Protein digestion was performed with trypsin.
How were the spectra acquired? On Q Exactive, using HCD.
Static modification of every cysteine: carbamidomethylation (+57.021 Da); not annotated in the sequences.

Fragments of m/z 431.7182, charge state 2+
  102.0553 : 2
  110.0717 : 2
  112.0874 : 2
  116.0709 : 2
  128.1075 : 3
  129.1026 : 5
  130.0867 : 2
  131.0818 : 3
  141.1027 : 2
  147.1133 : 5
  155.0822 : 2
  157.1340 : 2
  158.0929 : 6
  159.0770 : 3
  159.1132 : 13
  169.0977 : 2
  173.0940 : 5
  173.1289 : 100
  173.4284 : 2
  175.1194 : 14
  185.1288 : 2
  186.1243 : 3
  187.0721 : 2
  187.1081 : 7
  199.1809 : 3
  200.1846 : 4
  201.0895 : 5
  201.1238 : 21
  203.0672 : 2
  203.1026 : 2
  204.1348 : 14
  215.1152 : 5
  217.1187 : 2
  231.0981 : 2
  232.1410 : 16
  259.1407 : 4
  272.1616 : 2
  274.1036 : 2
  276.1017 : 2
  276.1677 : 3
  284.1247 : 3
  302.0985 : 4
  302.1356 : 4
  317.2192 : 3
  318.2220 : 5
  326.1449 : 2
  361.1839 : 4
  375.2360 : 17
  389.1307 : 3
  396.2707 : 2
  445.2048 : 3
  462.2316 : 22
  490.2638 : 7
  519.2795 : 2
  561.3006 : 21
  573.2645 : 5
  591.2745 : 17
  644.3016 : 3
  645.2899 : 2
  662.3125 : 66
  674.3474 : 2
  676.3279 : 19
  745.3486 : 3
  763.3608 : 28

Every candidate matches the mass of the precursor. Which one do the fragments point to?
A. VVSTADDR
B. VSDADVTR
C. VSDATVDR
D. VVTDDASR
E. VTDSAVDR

It's B: VSDADVTR. In terms of matched b and y ions, the counts are 2 for A, 9 for B, 7 for C, 2 for D and 4 for E.

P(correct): 99%
Peak assignments: y1 (175.1194); y2 (276.1677); y3 (375.2360); y4 (490.2638); y5 (561.3006); y6 (676.3279); y7 (763.3608); b2 (187.1081); b3 (302.1356); y1-NH3 (158.0929); y2-NH3 (259.1407); y7-H2O (745.3486); b2-H2O (169.0977); b3-H2O (284.1247); a2 (159.1132); SDA internal (274.1036); DAD internal (302.0985); SDAD internal (389.1307); imm(R-NH3) (112.0874)